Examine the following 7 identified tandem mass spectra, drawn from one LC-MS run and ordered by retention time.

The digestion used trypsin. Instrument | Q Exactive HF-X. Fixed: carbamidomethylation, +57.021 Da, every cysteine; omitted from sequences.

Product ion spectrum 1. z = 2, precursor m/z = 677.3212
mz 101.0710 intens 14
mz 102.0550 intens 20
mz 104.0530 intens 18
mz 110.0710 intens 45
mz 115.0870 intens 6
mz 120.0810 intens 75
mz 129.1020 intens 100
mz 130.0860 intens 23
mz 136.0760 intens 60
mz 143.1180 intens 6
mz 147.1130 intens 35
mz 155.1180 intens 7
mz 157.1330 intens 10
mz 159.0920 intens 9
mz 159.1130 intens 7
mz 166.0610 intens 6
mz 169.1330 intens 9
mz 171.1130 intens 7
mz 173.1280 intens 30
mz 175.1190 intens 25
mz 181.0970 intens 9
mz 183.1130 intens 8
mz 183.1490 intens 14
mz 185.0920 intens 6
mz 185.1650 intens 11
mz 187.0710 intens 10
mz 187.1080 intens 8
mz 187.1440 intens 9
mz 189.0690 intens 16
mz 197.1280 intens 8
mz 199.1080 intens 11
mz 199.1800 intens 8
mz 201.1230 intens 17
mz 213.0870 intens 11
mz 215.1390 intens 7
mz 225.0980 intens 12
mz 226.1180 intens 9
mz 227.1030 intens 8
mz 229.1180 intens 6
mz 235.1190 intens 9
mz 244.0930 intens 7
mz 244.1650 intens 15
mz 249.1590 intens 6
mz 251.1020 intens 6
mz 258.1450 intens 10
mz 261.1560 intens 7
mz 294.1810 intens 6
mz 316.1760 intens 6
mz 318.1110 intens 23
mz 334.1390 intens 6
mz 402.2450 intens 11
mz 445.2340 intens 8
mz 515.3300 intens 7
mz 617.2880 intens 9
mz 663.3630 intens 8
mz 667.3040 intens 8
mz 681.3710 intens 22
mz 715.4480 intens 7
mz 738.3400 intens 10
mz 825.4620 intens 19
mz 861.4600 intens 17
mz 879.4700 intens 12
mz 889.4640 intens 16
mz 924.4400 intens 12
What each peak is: 147.1130 y1 +K, 889.4640 y7, 445.2340 y7^2+, 189.0690 b2 +MG, 318.1110 b3 +E, 129.1020 y1-H2O, 130.0860 y1-NH3, 825.4620 y7-CH4SO, 334.1390 internal-GEF, 101.0710 imm Q, 102.0550 imm E, 104.0530 imm M, 120.0810 imm F, 159.0920 imm W
First choice: MGEFPWQM[+15.9949]AIK
Certainty: 0.90
Lower-ranked matches: none in contention
Error: +1.6 ppm
Explained intensity: 39%

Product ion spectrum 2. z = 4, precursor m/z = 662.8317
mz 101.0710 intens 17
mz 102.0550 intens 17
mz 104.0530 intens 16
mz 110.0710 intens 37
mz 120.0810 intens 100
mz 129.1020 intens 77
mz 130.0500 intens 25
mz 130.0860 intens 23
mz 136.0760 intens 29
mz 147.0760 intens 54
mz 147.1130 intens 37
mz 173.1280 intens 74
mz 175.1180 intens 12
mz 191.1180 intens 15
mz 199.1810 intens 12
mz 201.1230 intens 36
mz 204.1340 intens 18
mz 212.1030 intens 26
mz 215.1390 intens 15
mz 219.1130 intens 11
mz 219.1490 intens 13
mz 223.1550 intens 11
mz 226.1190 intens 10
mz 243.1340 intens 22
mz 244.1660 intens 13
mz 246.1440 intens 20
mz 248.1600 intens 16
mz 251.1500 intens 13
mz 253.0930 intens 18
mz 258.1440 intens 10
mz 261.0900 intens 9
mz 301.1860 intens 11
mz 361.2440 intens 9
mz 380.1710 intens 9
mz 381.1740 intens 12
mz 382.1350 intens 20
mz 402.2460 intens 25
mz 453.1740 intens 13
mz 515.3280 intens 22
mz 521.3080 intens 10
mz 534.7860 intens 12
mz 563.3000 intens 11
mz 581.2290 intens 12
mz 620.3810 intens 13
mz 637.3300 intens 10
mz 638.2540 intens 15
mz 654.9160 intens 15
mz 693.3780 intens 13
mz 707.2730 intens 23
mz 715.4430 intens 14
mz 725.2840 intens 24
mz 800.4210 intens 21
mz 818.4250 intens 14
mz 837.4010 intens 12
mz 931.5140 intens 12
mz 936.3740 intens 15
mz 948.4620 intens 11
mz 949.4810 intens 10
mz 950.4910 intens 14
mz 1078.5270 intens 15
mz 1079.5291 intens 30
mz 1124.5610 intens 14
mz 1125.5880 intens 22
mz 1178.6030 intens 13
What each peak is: 147.1130 y1 +K, 248.1600 y2 +T, 361.2440 y3 +I, 818.4250 y7, 931.5140 y8 +I, 534.7860 y9^2+ +H, 1125.5880 y10 +G, 563.3000 y10^2+, 693.3780 y12^2+ +FL, 800.4210 y14^2+ +DV, 253.0930 b2 +DH, 382.1350 b3 +E, 453.1740 b4 +A, 581.2290 b5 +Q, 638.2540 b6 +G, 725.2840 b7 +S, 936.3740 b9 +PN, 129.1020 y1-H2O, 130.0860 y1-NH3, 707.2730 b7-H2O, 101.0710 imm Q, 102.0550 imm E, 110.0710 imm H, 120.0810 imm F
First choice: DHEAQGSPNIDVFLGHINVEDITK
Certainty: 0.99
Lower-ranked matches: none in contention
Error: +3.7 ppm
Explained intensity: 44%

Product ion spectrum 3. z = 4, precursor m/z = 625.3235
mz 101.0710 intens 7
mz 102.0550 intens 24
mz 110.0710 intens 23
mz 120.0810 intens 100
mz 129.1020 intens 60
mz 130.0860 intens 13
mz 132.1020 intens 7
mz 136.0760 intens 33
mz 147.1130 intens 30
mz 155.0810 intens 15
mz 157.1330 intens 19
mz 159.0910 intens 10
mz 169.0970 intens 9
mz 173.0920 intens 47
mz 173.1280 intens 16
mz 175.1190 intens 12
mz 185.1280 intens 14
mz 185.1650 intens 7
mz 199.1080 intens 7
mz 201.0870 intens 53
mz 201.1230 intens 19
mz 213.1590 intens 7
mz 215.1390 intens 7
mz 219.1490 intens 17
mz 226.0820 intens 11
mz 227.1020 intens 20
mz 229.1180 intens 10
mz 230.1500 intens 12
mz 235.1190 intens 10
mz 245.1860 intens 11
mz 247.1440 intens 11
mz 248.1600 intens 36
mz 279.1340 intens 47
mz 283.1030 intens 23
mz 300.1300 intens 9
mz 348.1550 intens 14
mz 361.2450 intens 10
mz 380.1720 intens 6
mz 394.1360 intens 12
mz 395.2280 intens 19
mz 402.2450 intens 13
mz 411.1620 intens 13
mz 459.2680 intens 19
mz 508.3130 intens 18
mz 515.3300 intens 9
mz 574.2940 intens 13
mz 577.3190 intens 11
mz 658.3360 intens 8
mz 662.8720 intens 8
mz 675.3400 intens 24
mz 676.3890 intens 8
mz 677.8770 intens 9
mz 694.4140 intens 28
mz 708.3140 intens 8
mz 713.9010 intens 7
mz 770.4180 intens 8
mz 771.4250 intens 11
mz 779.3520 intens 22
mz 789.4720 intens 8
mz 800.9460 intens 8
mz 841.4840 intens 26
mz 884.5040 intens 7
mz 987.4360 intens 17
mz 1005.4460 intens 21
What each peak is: 175.1190 y1 +R, 402.2450 y3 +NL, 459.2680 y4 +G, 574.2940 y5 +D, 675.3400 y6 +T, 185.1280 b2 +AI, 279.1340 y5-NH3^2+, 770.4180 y7-H2O, 157.1330 a2, 110.0710 imm H, 120.0810 imm F, 136.0760 imm Y
First choice: AITPAYPANHADIIFDITDGNLR
Certainty: 0.90
Lower-ranked matches: none in contention
Error: +1.9 ppm
Explained intensity: 28%

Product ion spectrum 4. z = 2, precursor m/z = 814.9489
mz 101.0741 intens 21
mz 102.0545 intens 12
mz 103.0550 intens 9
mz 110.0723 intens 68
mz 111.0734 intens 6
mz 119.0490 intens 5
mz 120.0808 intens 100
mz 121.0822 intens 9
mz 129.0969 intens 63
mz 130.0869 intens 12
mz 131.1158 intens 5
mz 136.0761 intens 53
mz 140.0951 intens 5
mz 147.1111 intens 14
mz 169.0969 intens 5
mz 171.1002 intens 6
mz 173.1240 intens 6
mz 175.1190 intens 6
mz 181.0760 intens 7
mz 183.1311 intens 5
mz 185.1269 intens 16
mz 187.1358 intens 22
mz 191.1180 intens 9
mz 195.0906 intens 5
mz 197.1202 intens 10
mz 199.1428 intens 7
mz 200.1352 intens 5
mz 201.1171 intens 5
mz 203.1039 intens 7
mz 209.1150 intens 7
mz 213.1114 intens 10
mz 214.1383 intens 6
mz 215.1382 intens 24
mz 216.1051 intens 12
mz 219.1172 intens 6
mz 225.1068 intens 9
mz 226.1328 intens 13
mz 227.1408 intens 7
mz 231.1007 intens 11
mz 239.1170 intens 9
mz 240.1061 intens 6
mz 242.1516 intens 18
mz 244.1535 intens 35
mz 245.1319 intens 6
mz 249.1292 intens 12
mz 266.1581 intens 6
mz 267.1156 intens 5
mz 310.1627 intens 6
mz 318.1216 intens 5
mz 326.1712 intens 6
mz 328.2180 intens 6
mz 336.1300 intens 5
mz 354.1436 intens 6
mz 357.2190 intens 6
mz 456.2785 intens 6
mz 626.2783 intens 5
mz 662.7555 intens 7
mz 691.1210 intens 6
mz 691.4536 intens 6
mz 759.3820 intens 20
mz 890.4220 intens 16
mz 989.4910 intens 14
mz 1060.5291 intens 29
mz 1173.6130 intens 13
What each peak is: 175.1190 y1 +R, 759.3820 y6, 890.4220 y7 +M, 989.4910 y8 +V, 1060.5291 y9 +A, 1173.6130 y10 +I, 215.1382 b2 +TL, 456.2785 b4 +LQ, 102.0545 imm E
First choice: TLLQIAVMPMLNER
Certainty: 0.99
Lower-ranked matches: none in contention
Error: +2.6 ppm
Explained intensity: 16%

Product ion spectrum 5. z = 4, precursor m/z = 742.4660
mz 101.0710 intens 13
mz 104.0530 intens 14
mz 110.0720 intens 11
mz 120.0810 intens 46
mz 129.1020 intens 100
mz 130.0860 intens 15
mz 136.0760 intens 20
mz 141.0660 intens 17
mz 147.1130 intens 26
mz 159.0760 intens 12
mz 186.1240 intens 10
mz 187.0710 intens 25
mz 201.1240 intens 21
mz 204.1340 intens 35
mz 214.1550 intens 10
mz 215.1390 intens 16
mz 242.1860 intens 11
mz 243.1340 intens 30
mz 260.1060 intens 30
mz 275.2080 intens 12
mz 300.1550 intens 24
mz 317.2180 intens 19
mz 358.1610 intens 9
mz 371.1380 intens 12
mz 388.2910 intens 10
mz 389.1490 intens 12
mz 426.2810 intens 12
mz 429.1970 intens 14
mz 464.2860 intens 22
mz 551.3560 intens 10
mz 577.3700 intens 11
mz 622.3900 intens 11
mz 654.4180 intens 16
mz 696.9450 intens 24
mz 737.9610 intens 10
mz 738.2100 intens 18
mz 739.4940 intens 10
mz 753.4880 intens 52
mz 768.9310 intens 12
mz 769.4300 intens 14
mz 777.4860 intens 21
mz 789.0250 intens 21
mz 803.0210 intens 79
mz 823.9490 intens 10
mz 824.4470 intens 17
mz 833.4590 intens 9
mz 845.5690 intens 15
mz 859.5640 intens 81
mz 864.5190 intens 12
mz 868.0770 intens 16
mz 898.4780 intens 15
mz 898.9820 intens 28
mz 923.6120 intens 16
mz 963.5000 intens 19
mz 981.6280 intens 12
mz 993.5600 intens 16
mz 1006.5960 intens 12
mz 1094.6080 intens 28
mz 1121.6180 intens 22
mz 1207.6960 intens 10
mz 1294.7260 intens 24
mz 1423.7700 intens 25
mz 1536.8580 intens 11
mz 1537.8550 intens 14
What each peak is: 147.1130 y1 +K, 204.1340 y2 +G, 317.2180 y3 +L, 464.2860 y4 +F, 577.3700 y5 +I, 777.4860 y7 +SI, 1006.5960 y9 +TQ, 1121.6180 y10 +D, 426.2810 b7^2+, 696.9450 b12^2+, 753.4880 b13^2+ +I, 803.0210 b14^2+ +V, 859.5640 b15^2+ +L, 923.6120 b16^2+ +K, 654.4180 b17^3+ +D, 129.1020 y1-H2O, 130.0860 y1-NH3, 186.1240 y2-H2O, 737.9610 precursor-H2O^4+, 738.2100 precursor-NH3^4+, 201.1240 internal-SI, 242.1860 internal-LK, 101.0710 imm Q, 120.0810 imm F
First choice: IIVRVNRPFLIAIVLKDTQSIIFLGK
Certainty: 0.99
Lower-ranked matches: none in contention
Error: +4.7 ppm
Explained intensity: 52%

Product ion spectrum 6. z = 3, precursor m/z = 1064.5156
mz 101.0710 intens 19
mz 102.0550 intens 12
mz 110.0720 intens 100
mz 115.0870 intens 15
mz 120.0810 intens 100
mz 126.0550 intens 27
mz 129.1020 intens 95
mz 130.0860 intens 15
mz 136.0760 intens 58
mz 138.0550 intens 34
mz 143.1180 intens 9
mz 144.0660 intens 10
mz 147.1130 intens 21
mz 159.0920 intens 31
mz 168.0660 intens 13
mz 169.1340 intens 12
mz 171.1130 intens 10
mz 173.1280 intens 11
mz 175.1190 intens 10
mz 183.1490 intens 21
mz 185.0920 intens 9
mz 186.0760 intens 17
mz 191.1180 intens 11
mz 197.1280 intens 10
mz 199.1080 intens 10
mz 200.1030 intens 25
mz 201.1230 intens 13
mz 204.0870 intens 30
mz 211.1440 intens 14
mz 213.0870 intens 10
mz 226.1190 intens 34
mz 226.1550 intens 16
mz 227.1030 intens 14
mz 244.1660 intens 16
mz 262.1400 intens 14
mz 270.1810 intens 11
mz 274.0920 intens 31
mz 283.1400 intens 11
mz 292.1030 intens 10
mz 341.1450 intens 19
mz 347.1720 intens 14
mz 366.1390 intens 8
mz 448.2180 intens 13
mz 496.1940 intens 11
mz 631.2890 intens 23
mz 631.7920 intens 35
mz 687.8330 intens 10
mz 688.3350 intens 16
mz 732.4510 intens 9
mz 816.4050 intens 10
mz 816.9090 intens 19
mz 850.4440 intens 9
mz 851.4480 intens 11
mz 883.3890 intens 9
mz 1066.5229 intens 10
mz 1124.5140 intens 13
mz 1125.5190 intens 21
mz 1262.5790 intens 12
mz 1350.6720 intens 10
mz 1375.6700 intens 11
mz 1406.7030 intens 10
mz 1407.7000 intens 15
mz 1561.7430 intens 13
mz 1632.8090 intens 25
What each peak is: 147.1130 y1 +K, 262.1400 y2 +D, 448.2180 y3 +W, 850.4440 y7, 1406.7030 y13, 816.4050 y15^2+ +PQ, 496.1940 b4, 1124.5140 b9, 631.2890 b10^2+ +H, 687.8330 b11^2+ +L, 129.1020 y1-H2O, 130.0860 y1-NH3, 283.1400 internal-PQG, 101.0710 imm Q, 102.0550 imm E, 110.0720 imm H, 120.0810 imm F, 159.0920 imm W, 688.3350 b11^2+ M+1, 816.9090 y15^2+ M+1, 1407.7000 y13 M+1
First choice: DGWHSWLIEHLWPQGPSTVDAAFLWDK
Certainty: 0.90
Lower-ranked matches: none in contention
Error: -1.6 ppm
Explained intensity: 44%

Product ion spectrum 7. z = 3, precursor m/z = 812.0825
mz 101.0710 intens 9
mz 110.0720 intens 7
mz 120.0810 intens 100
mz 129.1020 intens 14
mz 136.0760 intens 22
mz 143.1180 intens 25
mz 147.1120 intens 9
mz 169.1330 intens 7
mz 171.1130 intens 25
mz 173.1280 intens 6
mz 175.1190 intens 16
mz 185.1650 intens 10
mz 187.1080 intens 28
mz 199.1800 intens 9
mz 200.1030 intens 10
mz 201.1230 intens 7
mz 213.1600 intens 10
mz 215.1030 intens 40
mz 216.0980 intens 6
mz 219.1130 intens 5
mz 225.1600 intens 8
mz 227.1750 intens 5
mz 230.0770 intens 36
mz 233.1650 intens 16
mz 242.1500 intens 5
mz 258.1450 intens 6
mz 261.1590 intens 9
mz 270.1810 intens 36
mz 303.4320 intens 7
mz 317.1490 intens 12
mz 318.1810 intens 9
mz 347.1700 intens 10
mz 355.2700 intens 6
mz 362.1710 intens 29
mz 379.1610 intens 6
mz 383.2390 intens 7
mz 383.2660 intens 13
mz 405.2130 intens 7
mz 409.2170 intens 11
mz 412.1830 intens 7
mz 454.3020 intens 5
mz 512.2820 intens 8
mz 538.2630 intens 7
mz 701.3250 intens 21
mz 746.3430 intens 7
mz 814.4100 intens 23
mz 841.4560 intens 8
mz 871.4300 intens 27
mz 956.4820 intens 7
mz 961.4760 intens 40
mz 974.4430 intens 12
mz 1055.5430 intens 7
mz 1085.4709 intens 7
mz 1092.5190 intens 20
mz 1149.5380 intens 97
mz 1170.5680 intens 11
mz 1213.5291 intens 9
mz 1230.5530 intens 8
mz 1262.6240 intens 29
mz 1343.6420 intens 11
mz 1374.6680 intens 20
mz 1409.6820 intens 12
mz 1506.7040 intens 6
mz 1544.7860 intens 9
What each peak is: 175.1190 y1 +R, 841.4560 y6, 956.4820 y7 +D, 1055.5430 y8 +V, 1170.5680 y9 +D, 1374.6680 y11 +GF, 1544.7860 y13 +GI, 230.0770 b2 +DN, 412.1830 b4-H2O, 258.1450 internal-SLG, 318.1810 internal-IGF, 362.1710 internal-FDV, 405.2130 internal-FSLG, 120.0810 imm F, 136.0760 imm Y
First choice: DNISLFSLGIGFDVDYDFLKR
Certainty: 0.90
Lower-ranked matches: none in contention
Error: +1.7 ppm
Explained intensity: 29%